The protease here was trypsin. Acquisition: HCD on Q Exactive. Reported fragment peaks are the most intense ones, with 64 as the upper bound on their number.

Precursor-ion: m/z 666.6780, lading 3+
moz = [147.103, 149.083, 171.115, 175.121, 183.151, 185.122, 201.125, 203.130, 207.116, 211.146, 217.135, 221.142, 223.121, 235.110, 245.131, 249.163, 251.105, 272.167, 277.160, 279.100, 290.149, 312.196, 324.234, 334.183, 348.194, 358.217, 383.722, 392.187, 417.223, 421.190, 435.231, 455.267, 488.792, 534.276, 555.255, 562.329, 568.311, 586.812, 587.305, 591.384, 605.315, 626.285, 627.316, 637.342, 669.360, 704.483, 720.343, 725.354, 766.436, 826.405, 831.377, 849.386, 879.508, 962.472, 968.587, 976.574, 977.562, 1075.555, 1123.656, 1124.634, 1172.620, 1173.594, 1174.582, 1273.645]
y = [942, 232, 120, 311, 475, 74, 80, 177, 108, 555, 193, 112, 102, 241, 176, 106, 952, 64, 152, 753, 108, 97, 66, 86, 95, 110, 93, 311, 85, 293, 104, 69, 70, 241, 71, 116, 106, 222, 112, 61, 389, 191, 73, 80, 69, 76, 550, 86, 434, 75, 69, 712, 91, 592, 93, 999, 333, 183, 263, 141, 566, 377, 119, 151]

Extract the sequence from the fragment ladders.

Precursor m/z = 666.6780, charge = 3+, neutral mass = 1997.012 Da.

Take water plus a proton (19.018) as the start and read the y series from the C-terminus:
y1 175.121: +156.103 = R
y2 290.149: +115.028 = D
y3 421.190: +131.041 = M
y4 534.276: +113.086 = L/I
y5 605.315: +71.039 = A
y6 720.343: +115.028 = D
y7 849.386: +129.043 = E
y8 962.472: +113.086 = L/I
y9 1075.555: +113.083 = L/I
y10 1172.620: +97.065 = P
Remainder from the last y ion to MH+: 825.40 = a gap, not read here

The b series goes from the N-terminus, and its starting value is a proton (1.007):
b2 279.100: +278.093 = a mass that would fit D + Y, or F + M, or M + M(+15.99)
b3 392.187: +113.087 = L/I
b4 555.255: +163.068 = Y
b5 626.285: +71.030 = A
b6 725.354: +99.069 = V
b7 826.405: +101.051 = T

Putting the steps together: <gap 278.093>LYAVTPLLEDALMDR. This is not a full sequence. L stands for leucine or isoleucine, which have the same mass.

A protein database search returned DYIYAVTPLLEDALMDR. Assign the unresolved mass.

- DY: calculated 278.090, observed 278.093
Whole peptide: calculated 1996.982 Da, measured 1997.012.

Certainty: confident, 99%
Assigned peaks: 171.115 int AV | 175.121 y(1) | 183.151 int PL-CO | 201.125 int VT | 207.116 int YA-CO | 211.146 int PL | 235.110 int YA | 249.163 int YI-CO | 251.105 a(2) | 277.160 int YI | 279.100 b(2) | 290.149 y(2) | 312.196 int TPL | 324.234 int PLL | 348.194 int IYA | 392.187 b(3) | 421.190 y(3) | 435.231 int YAVT | 534.276 y(4) | 555.255 b(4) | 586.812 y(10)^2 | 587.305 y(5)-H2O | 605.315 y(5) | 626.285 b(5) | 637.342 y(11)^2 | 720.343 y(6) | 725.354 b(6) | 826.405 b(7) | 831.377 y(7)-H2O | 849.386 y(7) | 962.472 y(8) | 1075.555 y(9) | 1172.620 y(10) | 1273.645 y(11)